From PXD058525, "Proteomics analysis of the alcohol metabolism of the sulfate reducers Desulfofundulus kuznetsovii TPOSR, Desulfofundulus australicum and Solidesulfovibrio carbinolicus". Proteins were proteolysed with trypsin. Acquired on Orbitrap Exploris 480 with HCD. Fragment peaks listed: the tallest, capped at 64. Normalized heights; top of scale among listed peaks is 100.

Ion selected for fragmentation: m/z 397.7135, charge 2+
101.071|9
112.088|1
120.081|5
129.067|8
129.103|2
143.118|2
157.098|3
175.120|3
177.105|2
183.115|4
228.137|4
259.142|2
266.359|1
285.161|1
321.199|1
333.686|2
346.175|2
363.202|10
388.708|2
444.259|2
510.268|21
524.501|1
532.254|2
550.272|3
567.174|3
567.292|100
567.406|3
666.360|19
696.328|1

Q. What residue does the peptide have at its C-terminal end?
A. Arginine (R).

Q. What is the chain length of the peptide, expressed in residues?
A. It has 8 residues.

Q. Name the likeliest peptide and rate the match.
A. GAVGFSTR [almost certain, 99%]

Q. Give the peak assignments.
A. 101.07 (a2) | 112.09 (immonium R-NH3) | 120.08 (immonium F) | 129.07 (b2) | 129.10 (internal VG-CO) | 157.10 (internal VG) | 175.12 (y1) | 228.14 (b3) | 259.14 (y2-NH3) | 285.16 (b4) | 333.69 (y6 2+) | 346.18 (y3-NH3) | 363.20 (y3) | 388.71 (precursor-H2O 2+) | 510.27 (y4) | 550.27 (y5-NH3) | 567.29 (y5) | 666.36 (y6)

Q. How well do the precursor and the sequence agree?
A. Calculation gives m/z 397.7114, hence an error of +5.3 ppm.

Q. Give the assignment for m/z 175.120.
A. The signal at m/z 175.120 is annotated y1: the last residue (R), charge 1+.

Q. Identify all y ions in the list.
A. y1, y3, y4, y5 and y6.